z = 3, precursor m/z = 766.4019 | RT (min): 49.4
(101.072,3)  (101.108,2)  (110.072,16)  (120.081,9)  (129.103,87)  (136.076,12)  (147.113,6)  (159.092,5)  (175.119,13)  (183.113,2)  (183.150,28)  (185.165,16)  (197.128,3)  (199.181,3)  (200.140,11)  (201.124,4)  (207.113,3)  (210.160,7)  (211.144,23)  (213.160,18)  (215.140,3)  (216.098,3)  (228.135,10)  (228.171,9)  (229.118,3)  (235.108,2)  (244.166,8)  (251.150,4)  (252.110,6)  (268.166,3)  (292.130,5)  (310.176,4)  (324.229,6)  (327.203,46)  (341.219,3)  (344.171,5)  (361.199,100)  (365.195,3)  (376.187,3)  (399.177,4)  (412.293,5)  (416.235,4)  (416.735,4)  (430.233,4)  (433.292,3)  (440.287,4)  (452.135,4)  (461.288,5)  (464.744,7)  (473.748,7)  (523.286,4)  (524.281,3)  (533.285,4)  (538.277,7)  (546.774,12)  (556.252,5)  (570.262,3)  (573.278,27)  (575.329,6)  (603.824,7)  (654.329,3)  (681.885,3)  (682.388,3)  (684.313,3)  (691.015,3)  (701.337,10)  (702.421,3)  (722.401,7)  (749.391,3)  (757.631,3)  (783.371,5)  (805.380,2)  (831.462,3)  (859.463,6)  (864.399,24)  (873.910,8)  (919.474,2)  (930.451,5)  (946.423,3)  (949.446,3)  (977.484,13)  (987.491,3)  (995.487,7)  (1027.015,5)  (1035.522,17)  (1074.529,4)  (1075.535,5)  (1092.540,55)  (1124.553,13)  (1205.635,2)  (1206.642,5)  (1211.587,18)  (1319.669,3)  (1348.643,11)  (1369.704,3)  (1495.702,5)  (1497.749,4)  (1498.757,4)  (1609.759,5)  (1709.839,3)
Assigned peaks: 175.119 is y1 +R | 361.199 is y2 +W | 573.278 is y4 +PD | 701.337 is y5 +Q | 864.399 is y6 +Y | 977.484 is y7 +L | 1124.553 is y8 +F | 1211.587 is y9 +S | 1348.643 is y10 +H | 1495.702 is y11 +F | 1609.759 is y12 +N | 805.380 is y12²⁺ | 873.910 is y13²⁺ +H | 930.451 is y14²⁺ +L | 1035.522 is y16²⁺ +PL | 228.171 is b2 +KV | 344.171 is y2-NH3 | 556.252 is y4-NH3 | 684.313 is y5-NH3 | 1027.015 is y16-NH3²⁺ | 210.160 is b2-H2O | 211.144 is b2-NH3 | 101.108 is a1 | 197.128 is internal VP | 207.113 is internal SF-CO | 235.108 is internal SF | 251.150 is internal LH | 252.110 is internal HN | 292.130 is internal YQ | 324.229 is internal PLL | 365.195 is internal LHN | 399.177 is internal HNF | 461.288 is internal PLLH | 575.329 is internal PLLHN | 722.401 is internal PLLHNF | 101.072 is imm Q | 110.072 is imm H | 120.081 is imm F | 136.076 is imm Y | 159.092 is imm W
Hits:
#1 KVPLLHNFHSFLYQPDWR (very strong, 99%)
Modified residues: none | Formula: C111H157N29O25 | Mass error: -2.9 ppm | Matched intensity: 47% | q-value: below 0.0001 | Order not shown by the fragments: K1-V2, P3-L4, P15-D16

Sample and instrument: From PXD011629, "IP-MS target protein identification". Recorded for this sample: material: SDS-PAGE gel band of immunoprecipitate; treatment: immunoprecipitation with monoclonal antibody; extract: antibody pull-down, in-gel digest. Protease for the digest: trypsin. Tandem mass spectra were obtained by HCD.